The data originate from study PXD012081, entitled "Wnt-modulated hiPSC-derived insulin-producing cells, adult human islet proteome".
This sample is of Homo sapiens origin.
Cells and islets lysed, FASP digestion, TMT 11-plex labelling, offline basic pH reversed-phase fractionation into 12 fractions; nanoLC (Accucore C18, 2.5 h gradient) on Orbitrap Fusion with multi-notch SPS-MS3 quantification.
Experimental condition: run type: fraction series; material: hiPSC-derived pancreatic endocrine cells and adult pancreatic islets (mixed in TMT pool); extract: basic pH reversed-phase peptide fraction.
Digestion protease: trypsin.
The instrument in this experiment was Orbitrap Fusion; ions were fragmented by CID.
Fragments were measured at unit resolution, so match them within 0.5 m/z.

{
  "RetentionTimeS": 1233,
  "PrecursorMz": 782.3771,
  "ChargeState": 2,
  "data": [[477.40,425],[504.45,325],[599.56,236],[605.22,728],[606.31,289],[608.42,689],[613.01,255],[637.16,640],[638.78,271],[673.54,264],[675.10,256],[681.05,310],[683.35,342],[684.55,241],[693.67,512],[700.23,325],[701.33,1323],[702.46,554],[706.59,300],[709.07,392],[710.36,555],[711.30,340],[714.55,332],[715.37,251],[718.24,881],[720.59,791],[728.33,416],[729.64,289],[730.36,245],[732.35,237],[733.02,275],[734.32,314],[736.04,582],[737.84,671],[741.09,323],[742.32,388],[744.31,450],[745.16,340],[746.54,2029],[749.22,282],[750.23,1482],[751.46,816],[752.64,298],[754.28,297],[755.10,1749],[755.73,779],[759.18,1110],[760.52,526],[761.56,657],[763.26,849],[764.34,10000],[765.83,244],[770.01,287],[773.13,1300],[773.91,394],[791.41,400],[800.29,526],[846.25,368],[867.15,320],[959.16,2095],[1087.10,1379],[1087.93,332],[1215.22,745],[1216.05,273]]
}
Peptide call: (tmt)-TGGADQSLQQGEGS - 0.70
Neutral mass: 1562.740 Da
Fragment matches: 613.01: b5-H2O | 718.24: y7 | 741.09: b6-H2O | 759.18: b6 | 773.13: parent-H2O 2+ | 846.25: b7 | 959.16: b8 | 1087.10: b9 | 1087.93: b9 isotope